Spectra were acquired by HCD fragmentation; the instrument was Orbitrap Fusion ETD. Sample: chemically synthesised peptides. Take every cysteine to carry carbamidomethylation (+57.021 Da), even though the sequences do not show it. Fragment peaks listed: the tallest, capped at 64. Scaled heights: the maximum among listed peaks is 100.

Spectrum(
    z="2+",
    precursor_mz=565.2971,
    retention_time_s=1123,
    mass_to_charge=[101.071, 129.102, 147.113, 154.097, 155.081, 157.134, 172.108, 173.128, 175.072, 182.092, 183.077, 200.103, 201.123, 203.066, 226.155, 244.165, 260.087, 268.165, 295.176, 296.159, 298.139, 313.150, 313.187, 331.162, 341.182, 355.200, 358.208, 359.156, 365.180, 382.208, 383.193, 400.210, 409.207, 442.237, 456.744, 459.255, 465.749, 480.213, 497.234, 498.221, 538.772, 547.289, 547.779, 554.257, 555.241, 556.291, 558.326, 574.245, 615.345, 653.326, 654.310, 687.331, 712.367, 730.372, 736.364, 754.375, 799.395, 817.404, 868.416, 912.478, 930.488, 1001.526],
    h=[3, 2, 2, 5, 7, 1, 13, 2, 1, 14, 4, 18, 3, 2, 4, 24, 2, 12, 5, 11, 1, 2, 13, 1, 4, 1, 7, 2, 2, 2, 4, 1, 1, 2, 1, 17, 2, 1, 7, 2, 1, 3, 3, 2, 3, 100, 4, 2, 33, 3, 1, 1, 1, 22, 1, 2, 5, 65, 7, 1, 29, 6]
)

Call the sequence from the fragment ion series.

At charge 2+, a precursor m/z of 565.2971 gives a neutral mass of 1128.580 Da.

From the C-terminus, the y series, with water plus one proton (19.018) as its origin:
y1 147.113: +128.095 = K
y2 244.165: +97.052 = P
y3 358.208: +114.043 = N
y4 459.255: +101.047 = T
y5 558.326: +99.071 = V
y6 615.345: +57.019 = G
y7 730.372: +115.027 = D
y8 817.404: +87.032 = S
y9 930.488: +113.084 = L/I
y10 1001.526: +71.038 = A
What remains between the final y ion and the whole peptide (MH+)? 128.06 = Q

The b ladder begins at 1.007 (a proton) and is read from the N-terminus:
b2 200.103: +199.096 = a gap (could be A + Q, in either order)
b3 313.187: +113.084 = L/I

QAISDGVTNPK, calculated mass 1128.578 Da, is the peptide that was matched. Note that the steps do not separate L from I.

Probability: 0.99
Ion assignments: 556.291: p-H2O++; 817.404: y8; 615.345: y6; 930.488: y9; 244.165: y2; 730.372: y7; 200.103: b2; 459.255: y4; 182.092: b2-H2O; 172.108: a2; 313.187: b3; 296.159: b3-NH3; 358.208: y3; 868.416: b9-H2O; 497.234: b5-H2O; 1001.526: y10; 295.176: b3-H2O; 799.395: y8-H2O; 383.193: b4-NH3; 183.077: b2-NH3; 558.326: y5; 341.182: y3-NH3; 226.155: y2-H2O; 201.123: internal IS; 555.241: b6-NH3; 653.326: b7-H2O; 101.071: a1; 129.102: y1-H2O; 173.128: internal IS-CO; 260.087: internal SDG; 147.113: y1; 359.156: internal SDGV; 554.257: b6-H2O; 465.749: y9++; 382.208: b4-H2O; 313.150: internal TNP; 203.066: internal SD; 498.221: b5-NH3; 754.375: b8-H2O; 712.367: y7-H2O; 175.072: internal SD-CO; 409.207: y8++; 912.478: y9-H2O; 654.310: b7-NH3; 456.744: y9-H2O++